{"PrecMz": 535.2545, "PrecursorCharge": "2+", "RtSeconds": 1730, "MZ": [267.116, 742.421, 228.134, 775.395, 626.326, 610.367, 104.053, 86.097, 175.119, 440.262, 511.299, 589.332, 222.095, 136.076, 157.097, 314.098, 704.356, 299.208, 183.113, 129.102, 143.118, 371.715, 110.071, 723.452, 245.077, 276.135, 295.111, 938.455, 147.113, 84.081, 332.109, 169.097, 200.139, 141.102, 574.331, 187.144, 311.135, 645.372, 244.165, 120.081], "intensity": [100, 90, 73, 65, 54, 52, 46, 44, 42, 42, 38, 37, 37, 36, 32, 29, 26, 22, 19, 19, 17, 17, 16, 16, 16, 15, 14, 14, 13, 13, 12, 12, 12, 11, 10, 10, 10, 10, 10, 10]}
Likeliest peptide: MYADAETIR, probability 0.99
Mods: none
Molecular formula: C45H72N12O16S
Calculated monoisotopic mass: 1068.4910 Da
Error: +3.2 ppm
Backbone bonds with an ion: 5 of 8
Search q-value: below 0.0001
Neutral mass: 1068.494 Da
Order not shown by the fragments: A5-I8
Fragment ions: 267.12 a2 | 775.40 y7 | 104.05 M immonium | 86.10 L/I immonium | 175.12 y1 | 589.33 y5 | 136.08 Y immonium | 704.36 y6 | 295.11 b2 | 938.46 y8
Looks chimeric with: VGAVPAAATVGR [z=2] - 157.10 b2 | 228.13 b3 | 574.33 y6 | 645.37 y7 | 742.42 y8

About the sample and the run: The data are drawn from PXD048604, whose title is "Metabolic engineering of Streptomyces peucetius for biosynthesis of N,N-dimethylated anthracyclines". The sample material stems from Streptomyces peucetius subsp. caesius. Protease: trypsin. Instrument: Q Exactive HF (fragmentation by HCD).